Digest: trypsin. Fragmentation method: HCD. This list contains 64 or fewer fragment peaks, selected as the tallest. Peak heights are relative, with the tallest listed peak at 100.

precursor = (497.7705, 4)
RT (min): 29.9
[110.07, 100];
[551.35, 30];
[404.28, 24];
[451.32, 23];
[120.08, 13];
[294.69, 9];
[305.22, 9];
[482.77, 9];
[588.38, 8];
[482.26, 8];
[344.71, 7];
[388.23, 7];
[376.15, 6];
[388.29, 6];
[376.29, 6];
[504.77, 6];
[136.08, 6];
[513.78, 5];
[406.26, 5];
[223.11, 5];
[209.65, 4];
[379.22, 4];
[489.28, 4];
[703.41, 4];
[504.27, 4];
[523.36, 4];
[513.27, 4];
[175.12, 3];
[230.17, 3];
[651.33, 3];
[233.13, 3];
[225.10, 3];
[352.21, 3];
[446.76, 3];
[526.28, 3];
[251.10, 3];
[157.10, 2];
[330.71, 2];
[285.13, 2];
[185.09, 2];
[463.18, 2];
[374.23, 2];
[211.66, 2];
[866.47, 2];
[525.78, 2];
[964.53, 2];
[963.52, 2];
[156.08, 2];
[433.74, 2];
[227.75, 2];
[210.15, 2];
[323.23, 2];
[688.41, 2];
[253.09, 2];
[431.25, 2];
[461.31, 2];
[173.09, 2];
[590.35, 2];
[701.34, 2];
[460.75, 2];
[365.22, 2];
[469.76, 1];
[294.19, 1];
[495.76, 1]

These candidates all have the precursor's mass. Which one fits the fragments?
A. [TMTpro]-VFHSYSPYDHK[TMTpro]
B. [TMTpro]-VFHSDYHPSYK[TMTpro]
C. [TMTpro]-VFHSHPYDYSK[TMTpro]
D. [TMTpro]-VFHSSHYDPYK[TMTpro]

Choice A, [TMTpro]-VFHSYSPYDHK[TMTpro]. b and y ions with a match: 17 for A, 6 for B, 6 for C and 6 for D.

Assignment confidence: 0.99
Ions assigned:
  110.07 imm(H)
  120.08 imm(F)
  136.08 imm(Y)
  157.10 int SP-CO
  185.09 int SP
  223.11 int SY-CO
  225.10 int HS
  251.10 int SY
  253.09 int DH
  285.13 int FH
  294.69 y2++
  305.22 tag ion
  344.71 b3++
  352.21 y3++
  376.15 int PYD
  376.29 a1
  379.22 b4-H2O++
  388.23 b4++
  404.28 b1
  433.74 y4++
  451.32 y1
  460.75 b5-H2O++
  463.18 int SPYD
  469.76 b5++
  482.26 y5++
  482.77 y5++ isotope
  504.27 b6-H2O++
  513.27 b6++
  513.78 b6++ isotope
  523.36 a2
  525.78 y6++
  551.35 b2
  588.38 y2
  688.41 b3
  703.41 y3
  866.47 y4
  963.52 y5
  964.53 y5 isotope